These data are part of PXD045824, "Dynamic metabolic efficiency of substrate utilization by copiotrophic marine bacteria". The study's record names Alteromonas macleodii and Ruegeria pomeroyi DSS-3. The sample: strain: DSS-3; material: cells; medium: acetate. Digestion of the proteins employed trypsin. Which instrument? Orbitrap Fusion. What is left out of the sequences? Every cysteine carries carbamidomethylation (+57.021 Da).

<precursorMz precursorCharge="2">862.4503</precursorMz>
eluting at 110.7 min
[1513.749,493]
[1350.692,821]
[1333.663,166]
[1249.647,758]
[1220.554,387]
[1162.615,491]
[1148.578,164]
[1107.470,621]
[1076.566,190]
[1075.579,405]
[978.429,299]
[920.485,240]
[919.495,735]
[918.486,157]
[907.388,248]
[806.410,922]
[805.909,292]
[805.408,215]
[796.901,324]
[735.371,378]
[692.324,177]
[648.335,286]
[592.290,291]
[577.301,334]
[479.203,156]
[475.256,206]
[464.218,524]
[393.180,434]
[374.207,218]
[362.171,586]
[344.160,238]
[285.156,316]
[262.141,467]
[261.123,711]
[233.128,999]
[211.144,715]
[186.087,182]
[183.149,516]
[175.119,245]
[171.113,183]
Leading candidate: IPYTSSGVLASALAMDK
Confidence: firm, 99%
Explained intensity: 78%
Cleavages seen: 14 of 16
From protein: D-alanine--D-alanine ligase (ddl, Q5LU57)
Taxon: Ruegeria pomeroyi
Neutral mass: 1722.886 Da
Fragment matches: 262.141 = y_2+; 393.180 = y_3+; 464.218 = y_4+; 577.301 = y_5+; 648.335 = y_6+; 735.371 = y_7+; 806.410 = y_8+; 919.495 = y_9+; 1075.579 = y_11+; 1162.615 = y_12+; 1249.647 = y_13+; 1350.692 = y_14+; 1513.749 = y_15+; 805.909 = y_16++; 211.144 = b_2+; 374.207 = b_3+; 475.256 = b_4+; 805.408 = b_8+; 918.486 = b_9+; 1076.566 = b_11+; 1333.663 = y_14-NH3+; 796.901 = y_16-H2O++; 183.149 = a_2+; 233.128 = int(PY-CO); 261.123 = int(PY); 344.160 = int(PYT-H2O); 362.171 = int(PYT)